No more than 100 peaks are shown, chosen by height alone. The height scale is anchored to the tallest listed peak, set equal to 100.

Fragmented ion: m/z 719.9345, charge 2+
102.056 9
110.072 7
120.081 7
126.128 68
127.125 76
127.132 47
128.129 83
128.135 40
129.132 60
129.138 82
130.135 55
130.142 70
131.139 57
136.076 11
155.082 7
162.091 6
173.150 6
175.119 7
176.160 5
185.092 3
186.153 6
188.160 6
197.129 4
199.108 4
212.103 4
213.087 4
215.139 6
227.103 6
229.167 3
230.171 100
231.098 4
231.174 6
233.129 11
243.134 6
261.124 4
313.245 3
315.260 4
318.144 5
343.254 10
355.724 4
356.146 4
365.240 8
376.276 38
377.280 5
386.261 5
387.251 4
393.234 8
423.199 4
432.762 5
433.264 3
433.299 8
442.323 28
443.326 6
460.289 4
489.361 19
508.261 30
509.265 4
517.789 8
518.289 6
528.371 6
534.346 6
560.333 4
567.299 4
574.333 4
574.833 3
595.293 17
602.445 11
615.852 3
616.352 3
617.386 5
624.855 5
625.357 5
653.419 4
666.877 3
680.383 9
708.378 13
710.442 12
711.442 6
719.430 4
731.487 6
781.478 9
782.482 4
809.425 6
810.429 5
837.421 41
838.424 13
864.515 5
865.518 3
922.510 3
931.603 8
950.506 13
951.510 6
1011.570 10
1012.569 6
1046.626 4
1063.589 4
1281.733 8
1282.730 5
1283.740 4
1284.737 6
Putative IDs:
#1 [TMT6plex]-YDSLEILK[TMT6plex] - confident
Molecular formula: C61[13C]8H113N11[15N]2O19; Precursor error: +4.1 ppm; Cleavages seen: 7 of 7; From protein: Ectonucleotide pyrophosphatase/phosphodiesterase family member 1 (Enpp1, P06802); Position in protein: 788-795; Observed mass: 1437.854 Da
Annotated peaks:
imm E: 102.056
reporter ion: 126.128
reporter ion: 127.125
reporter ion: 127.132
reporter ion: 128.129
reporter ion: 128.135
reporter ion: 129.132
reporter ion: 129.138
reporter ion: 130.135
reporter ion: 130.142
reporter ion: 131.139
imm Y: 136.076
whole tag: 230.171
whole tag iso1: 231.174
a(1)+: 365.240
y(1)+: 376.276
y(1)+ iso1: 377.280
b(1)+: 393.234
y(2)+: 489.361
b(2)+: 508.261
b(2)+ iso1: 509.265
a(3)+: 567.299
b(3)+: 595.293
y(3)+: 602.445
a(4)+: 680.383
b(4)+: 708.378
y(4)+: 731.487
a(5)+: 809.425
a(5)+ iso1: 810.429
b(5)+: 837.421
b(5)+ iso1: 838.424
a(6)+: 922.510
y(6)+: 931.603
b(6)+: 950.506
b(6)+ iso1: 951.510
y(7)+: 1046.626
b(7)+: 1063.589

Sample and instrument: Species sampled: Mus musculus. Sample conditions: material: skeletal muscle. Cleaved with trypsin. Instrument used: Q Exactive HF.